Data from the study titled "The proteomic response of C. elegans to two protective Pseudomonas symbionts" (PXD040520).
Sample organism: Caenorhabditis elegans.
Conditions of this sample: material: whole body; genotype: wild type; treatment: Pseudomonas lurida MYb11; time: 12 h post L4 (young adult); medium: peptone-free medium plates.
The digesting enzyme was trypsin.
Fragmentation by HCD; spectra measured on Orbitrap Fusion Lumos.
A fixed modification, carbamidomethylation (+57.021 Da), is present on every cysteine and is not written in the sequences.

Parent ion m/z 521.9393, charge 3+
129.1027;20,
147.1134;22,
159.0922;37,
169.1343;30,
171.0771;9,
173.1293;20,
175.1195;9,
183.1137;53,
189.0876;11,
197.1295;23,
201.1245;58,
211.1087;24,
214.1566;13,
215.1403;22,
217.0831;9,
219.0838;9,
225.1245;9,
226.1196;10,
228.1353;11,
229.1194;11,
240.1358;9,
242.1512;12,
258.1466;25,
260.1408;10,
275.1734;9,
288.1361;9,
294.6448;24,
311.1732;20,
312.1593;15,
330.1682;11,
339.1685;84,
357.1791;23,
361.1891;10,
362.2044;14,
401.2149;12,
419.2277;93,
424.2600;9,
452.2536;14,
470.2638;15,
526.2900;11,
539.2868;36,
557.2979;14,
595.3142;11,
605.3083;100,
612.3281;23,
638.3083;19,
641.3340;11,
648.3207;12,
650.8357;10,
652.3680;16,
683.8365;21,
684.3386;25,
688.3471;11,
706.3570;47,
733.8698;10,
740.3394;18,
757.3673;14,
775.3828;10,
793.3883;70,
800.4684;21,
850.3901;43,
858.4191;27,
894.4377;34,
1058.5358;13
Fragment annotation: 147.1134 is y1+, 275.1734 is y2+, 362.2044 is y3+, 419.2277 is y4+, 605.3083 is y5+, 706.3570 is y6+, 793.3883 is y7+, 894.4377 is y8+, 229.1194 is b2+, 357.1791 is b3+, 470.2638 is b4+, 557.2979 is b5+, 129.1027 is y1-H2O+, 258.1466 is y2-NH3+, 401.2149 is y4-H2O+, 294.6448 is y5-NH3++, 688.3471 is y6-H2O+, 775.3828 is y7-H2O+, 595.3142 is y11-H2O++, 211.1087 is b2-H2O+, 339.1685 is b3-H2O+, 452.2536 is b4-H2O+, 539.2868 is b5-H2O+, 652.3680 is b6-H2O+, 201.1245 is a2+, 171.0771 is int(TS-H2O), 189.0876 is int(TS), 197.1295 is int(LT-H2O), 214.1566 is int(QL-CO), 215.1403 is int(LT), 228.1353 is int(VQ), 242.1512 is int(QL), 260.1408 is int(TW-CO), 288.1361 is int(TW), 159.0922 is imm W
Top hit: EVQLSLTSTWGSQK
Confidence in the match: almost certain, 99%
Modifications: none
Molecular formula: C68H110N18O24
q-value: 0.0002
Residues the ladder does not order: E1-V2